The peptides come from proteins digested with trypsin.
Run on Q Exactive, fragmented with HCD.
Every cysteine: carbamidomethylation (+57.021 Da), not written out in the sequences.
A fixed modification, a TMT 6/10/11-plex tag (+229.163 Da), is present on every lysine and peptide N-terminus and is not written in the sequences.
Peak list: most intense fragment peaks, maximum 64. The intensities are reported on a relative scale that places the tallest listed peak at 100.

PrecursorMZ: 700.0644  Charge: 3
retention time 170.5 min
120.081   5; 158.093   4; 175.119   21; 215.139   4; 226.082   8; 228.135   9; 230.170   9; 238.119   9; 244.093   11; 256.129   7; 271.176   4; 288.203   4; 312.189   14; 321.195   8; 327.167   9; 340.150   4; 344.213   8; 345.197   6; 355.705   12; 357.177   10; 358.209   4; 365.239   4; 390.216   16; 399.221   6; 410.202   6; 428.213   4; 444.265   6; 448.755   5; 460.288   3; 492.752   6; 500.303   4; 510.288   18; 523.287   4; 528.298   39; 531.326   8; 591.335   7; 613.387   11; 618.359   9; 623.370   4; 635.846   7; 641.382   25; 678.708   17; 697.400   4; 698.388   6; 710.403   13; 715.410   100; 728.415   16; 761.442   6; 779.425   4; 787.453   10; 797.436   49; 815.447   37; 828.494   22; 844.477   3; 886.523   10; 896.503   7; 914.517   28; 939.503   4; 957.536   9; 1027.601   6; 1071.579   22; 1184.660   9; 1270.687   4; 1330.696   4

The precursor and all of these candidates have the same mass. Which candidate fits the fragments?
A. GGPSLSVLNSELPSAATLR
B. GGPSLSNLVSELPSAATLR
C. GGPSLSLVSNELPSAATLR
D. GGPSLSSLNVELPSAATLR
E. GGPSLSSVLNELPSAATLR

Result: E, GGPSLSSVLNELPSAATLR.

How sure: near certain
Fragment assignments:
158.093  y_1-NH3
175.119  y_1
215.139  TL internal
226.082  NE-H2O internal
228.135  LN internal
230.170  tag ion
238.119  PSA-H2O internal
244.093  NE internal
256.129  PSA internal
271.176  y_2-NH3
288.203  y_2
327.167  PSAA internal
344.213  b_2
357.177  LNE internal
358.209  y_7^2
428.213  PSAAT internal
460.288  y_4
500.303  a_4
510.288  b_4-H2O
528.298  b_4
531.326  y_5
613.387  a_5
618.359  y_6
623.370  b_5-H2O
641.382  b_5
697.400  y_7-H2O
698.388  y_7-NH3
710.403  b_6-H2O
715.410  y_7
728.415  b_6
787.453  a_7
797.436  b_7-H2O
815.447  b_7
828.494  y_8
886.523  a_8
896.503  b_8-H2O
914.517  b_8
957.536  y_9
1027.601  b_9
1071.579  y_10
1184.660  y_11
1270.687  b_11